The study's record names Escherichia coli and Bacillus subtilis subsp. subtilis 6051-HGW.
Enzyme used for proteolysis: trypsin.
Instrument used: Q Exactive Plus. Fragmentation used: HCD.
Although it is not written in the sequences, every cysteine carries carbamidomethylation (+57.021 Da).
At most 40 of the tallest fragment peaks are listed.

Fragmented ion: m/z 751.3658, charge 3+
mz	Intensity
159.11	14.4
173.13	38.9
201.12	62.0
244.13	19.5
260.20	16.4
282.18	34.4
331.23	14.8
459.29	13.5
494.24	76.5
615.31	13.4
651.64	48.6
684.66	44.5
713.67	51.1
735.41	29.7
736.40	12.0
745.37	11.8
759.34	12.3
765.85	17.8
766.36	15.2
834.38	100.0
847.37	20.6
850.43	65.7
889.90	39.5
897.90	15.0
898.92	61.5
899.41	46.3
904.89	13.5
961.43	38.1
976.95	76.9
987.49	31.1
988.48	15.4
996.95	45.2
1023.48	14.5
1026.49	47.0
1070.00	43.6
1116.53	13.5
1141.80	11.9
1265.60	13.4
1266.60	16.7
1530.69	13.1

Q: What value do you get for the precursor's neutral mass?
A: 2251.076 Da, calculated as (m/z − 1.00728) × 3.

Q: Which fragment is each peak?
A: a2 = 173.13 | b2 = 201.12 | internal SVG = 244.13 | y2 = 260.20 | b3-H2O = 282.18 | y3 = 331.23 | y4 = 459.29 | y8^2+ = 494.24 | y10^2+ = 615.31 | y17^3+ = 651.64 | y18^3+ = 684.66 | y19^3+ = 713.67 | y6 = 735.41 | p-H2O^3+ = 745.37 | b14^2+ = 759.34 | y13^2+ = 765.85 | y14^2+ = 834.38 | y7 = 850.43 | y15-H2O^2+ = 889.90 | y15^2+ = 898.92 | b17^2+ = 961.43 | y17^2+ = 976.95 | y8 = 987.49 | b18^2+ = 996.95 | b10 = 1023.48 | y18^2+ = 1026.49 | y19^2+ = 1070.00 | y9 = 1116.53 | b12 = 1265.60 | b12 isotope = 1266.60 | y13 = 1530.69

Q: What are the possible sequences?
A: LSVGVEHADDLEHDFEQALK (99%)